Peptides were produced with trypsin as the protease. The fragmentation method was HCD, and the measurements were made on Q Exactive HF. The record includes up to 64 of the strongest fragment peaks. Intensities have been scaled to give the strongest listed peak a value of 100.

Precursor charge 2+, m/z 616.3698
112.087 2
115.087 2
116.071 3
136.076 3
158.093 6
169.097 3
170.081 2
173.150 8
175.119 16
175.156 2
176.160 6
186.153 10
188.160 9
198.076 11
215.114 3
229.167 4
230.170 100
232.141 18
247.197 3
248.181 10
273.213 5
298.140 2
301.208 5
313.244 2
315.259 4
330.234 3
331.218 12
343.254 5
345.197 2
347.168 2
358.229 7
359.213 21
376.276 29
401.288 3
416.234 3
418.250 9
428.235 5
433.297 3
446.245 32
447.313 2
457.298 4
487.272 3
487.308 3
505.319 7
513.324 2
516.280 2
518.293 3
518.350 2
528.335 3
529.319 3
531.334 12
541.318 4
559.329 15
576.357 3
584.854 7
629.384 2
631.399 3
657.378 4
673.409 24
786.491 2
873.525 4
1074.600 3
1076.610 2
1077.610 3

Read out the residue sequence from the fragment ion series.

The precursor's neutral mass is 1230.725 Da, given m/z 616.3698 and charge 2+.

From the C-terminus, the y series, with water plus one proton (19.018) as its origin:
y1 376.276: +357.258 = K(+229.16)
y2 505.319: +129.043 = E
y3 576.357: +71.038 = A
y4 673.409: +97.052 = P
y5 786.491: +113.082 = L/I
y6 873.525: +87.034 = S
MH+ exceeds the last y ion by 358.21, corresponding to E with the terminal +229.16

b series from the N-terminal end, starting value H+ (1.007):
b1 359.213: +358.206 = E with the terminal +229.16
b2 446.245: +87.032 = S
b3 559.329: +113.084 = L/I

The peptide that matches is [TMT6plex]-ESLPAEK[TMT6plex], with a calculated mass of 1230.723 Da. Telling L from I takes more than these masses.

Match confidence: confident, 99%
Fragment annotation: 376.276 (y1 +K[TMT6plex]), 505.319 (y2 +E), 576.357 (y3 +A), 673.409 (y4 +P), 786.491 (y5 +L), 873.525 (y6 +S), 359.213 (b1 +[TMT6plex]-E), 446.245 (b2 +S), 559.329 (b3 +L), 487.308 (y2-H2O), 428.235 (b2-H2O), 541.318 (b3-H2O), 331.218 (a1), 418.250 (a2), 531.334 (a3), 298.140 (internal-PAE), 230.170 (whole tag)